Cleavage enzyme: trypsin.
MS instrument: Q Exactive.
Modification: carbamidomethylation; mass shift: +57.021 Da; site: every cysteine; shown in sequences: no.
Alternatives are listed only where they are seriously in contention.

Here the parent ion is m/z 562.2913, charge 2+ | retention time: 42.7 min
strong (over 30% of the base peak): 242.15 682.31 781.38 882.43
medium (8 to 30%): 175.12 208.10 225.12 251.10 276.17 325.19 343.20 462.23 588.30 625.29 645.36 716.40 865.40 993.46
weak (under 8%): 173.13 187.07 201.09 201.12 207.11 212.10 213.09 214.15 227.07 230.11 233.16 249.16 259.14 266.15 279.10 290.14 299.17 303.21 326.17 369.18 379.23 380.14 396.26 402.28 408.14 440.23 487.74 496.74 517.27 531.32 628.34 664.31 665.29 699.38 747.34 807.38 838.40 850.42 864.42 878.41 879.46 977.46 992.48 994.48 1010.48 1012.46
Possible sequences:
* LQTVGYGETR - 99%
Modifications: none; Precursor error: +1.0 ppm; Matched intensity: 69%; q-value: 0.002
Peaks accounted for: 173.13 (TV-CO internal) | 175.12 (y_1+) | 187.07 (GE internal) | 201.12 (TV internal) | 212.10 (QT-H2O internal) | 214.15 (a_2+) | 225.12 (b_2-NH3+) | 230.11 (QT internal) | 242.15 (b_2+) | 259.14 (y_2-NH3+) | 276.17 (y_2+) | 325.19 (b_3-H2O+) | 326.17 (b_3-NH3+) | 343.20 (b_3+) | 462.23 (y_4+) | 496.74 (y_9-H2O++) | 625.29 (y_5+) | 664.31 (y_6-H2O+) | 665.29 (y_6-NH3+) | 682.31 (y_6+) | 781.38 (y_7+) | 864.42 (y_8-H2O+) | 865.40 (y_8-NH3+) | 882.43 (y_8+) | 992.48 (y_9-H2O+) | 993.46 (y_9-NH3+) | 1010.48 (y_9+)